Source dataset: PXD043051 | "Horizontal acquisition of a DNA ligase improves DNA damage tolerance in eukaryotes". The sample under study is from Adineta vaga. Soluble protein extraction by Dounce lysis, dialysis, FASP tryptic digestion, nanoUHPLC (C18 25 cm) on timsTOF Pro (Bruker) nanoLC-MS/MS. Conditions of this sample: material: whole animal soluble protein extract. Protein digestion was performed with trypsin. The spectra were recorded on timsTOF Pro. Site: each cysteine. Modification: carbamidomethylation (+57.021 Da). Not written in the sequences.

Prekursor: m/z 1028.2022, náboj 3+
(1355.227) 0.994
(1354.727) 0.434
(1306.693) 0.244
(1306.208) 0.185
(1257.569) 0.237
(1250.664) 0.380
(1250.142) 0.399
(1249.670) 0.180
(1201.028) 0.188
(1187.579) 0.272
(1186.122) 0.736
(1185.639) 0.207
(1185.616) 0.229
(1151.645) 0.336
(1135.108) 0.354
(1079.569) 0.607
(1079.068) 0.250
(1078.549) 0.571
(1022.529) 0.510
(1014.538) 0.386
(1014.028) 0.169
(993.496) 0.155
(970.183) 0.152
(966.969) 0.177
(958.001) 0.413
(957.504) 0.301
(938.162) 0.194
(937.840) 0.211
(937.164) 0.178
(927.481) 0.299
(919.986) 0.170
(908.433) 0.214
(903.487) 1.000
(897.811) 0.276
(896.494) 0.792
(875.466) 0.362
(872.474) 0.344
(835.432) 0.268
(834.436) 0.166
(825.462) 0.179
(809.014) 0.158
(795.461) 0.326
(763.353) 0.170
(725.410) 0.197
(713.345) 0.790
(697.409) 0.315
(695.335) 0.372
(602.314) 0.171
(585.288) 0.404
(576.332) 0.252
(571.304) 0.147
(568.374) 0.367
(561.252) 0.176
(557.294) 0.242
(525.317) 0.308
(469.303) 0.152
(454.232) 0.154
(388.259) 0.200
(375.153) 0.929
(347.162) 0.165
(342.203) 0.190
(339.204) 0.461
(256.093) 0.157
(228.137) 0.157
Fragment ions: y3 +QLK at 388.259; y4 +H at 525.317; y6 +TA at 697.409; y7 +Q at 825.462; y8 +A at 896.494; y11 +AAL at 1151.645; y11++ at 576.332; y15++ at 834.436; y17++ +FV at 957.504; y18++ +I at 1014.028; y19++ +E at 1078.549; y20++ +L at 1135.108; y21++ +T at 1185.639; y22++ +Q at 1249.670; y23++ +L at 1306.208; y24++ +P at 1354.727; b4 at 375.153; b6 +PL at 585.288; b7 +Q at 713.345; b9 +TL at 927.481; y16-NH3++ at 875.466; b3-H2O at 256.093; b7-H2O at 695.335; a6 at 557.294; prec-NH3+++ at 1022.529; internal NI at 228.137; internal PLQ at 339.204; y17++ 13C at 958.001; y18++ 13C at 1014.538; y24++ 13C at 1355.227
Top candidate: ASDTPLQTLEIFVCENIAALAQTAHQLK, 0.99
Modified residues: only the fixed ones
Calculated mass: 3081.5805 Da
Mass error: +1.4 ppm
Bond coverage: 15 of 27
Stretches of unproven order: A1-T4, F12-V13, C14-I17, A18-L20, T23-A24, Q26-K28